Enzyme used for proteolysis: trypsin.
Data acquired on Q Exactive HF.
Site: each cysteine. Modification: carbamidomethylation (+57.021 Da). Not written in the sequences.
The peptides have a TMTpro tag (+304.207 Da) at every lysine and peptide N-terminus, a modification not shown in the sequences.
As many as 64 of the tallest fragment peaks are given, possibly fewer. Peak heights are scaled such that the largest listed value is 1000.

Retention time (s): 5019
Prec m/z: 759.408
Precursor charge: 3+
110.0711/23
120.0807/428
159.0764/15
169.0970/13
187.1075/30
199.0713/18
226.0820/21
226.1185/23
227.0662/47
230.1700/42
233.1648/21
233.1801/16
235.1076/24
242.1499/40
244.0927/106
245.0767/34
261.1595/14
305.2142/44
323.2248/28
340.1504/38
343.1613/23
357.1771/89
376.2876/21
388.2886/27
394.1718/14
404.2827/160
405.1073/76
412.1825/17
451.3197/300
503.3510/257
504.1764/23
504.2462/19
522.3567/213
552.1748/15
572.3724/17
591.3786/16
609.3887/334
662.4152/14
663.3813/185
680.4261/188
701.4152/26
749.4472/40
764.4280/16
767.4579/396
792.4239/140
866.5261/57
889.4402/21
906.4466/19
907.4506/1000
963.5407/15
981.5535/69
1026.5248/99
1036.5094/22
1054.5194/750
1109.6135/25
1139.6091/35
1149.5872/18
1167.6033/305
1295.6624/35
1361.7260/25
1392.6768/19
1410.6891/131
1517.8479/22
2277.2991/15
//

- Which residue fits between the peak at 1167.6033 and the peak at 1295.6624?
  Here the gap is 128.0591, a match for glutamine (Q) with its residue mass of 128.0586.

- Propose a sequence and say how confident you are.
  VVCEDFLQDVSASAK 99%

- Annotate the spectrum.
  907.4506  b5
1054.5194  b6
120.0807  F immonium
767.4579  y5
609.3887  y3
1167.6033  b7
451.3197  y1
503.3510  b2
522.3567  y2
680.4261  y4
663.3813  b3
404.2827  b1
792.4239  b4
1410.6891  b9
244.0927  int(QD)
1026.5248  a6
357.1771  int(LQD)
405.1073  int(CED)
981.5535  y7
866.5261  y6
227.0662  int(ED-H2O)
305.2142  whole tag
749.4472  y5-H2O
242.1499  int(LQ)
1139.6091  a7
1295.6624  b8
245.0767  int(ED)
187.1075  int(VS)
1109.6135  y8
343.1613  int(QDV)
504.1764  int(VCED)
1036.5094  b6-H2O
233.1648  int(FL-CO)
376.2876  a1
889.4402  b5-H2O
504.2462  int(DFLQ)
1392.6768  b9-H2O
1149.5872  b7-H2O
591.3786  y3-H2O
764.4280  a4
159.0764  int(SA)
552.1748  int(CEDF)
963.5407  y7-H2O
261.1595  int(FL)
662.4152  y4-H2O
169.0970  int(VS-H2O)

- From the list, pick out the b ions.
  b1, b2, b3, b4, b5, b6, b7, b8 and b9.

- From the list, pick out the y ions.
  y1, y2, y3, y4, y5, y6, y7 and y8.

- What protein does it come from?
  Poly [ADP-ribose] polymerase 1 (Parp1, P27008), residues 454 to 468.